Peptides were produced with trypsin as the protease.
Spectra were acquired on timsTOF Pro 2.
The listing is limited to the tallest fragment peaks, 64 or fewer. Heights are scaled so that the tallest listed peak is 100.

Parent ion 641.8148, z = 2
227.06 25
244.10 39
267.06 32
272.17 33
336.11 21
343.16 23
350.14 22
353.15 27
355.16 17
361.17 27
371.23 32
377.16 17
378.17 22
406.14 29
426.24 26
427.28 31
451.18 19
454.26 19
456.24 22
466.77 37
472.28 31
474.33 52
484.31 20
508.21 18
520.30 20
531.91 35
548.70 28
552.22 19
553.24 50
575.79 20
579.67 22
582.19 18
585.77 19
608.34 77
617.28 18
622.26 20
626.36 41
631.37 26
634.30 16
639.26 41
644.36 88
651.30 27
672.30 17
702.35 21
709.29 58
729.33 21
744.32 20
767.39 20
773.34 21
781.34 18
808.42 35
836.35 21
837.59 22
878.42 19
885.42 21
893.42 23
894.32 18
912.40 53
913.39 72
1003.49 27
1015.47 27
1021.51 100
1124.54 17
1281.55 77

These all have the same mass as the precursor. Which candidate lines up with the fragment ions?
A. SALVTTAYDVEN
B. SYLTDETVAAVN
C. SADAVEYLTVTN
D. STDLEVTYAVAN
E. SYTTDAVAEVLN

A, i.e. SALVTTAYDVEN.

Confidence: 0.99
Fragment assignments:
361.17: y3 +VEN
639.26: y5 +YD
912.40: y8 +TTA
1124.54: y10 +LV
371.23: b4
472.28: b5 +T
644.36: b7 +TA
1021.51: b10 +YDV
244.10: y2-H2O
343.16: y3-H2O
454.26: b5-H2O
626.36: b7-H2O
1003.49: b10-H2O
378.17: internal YDV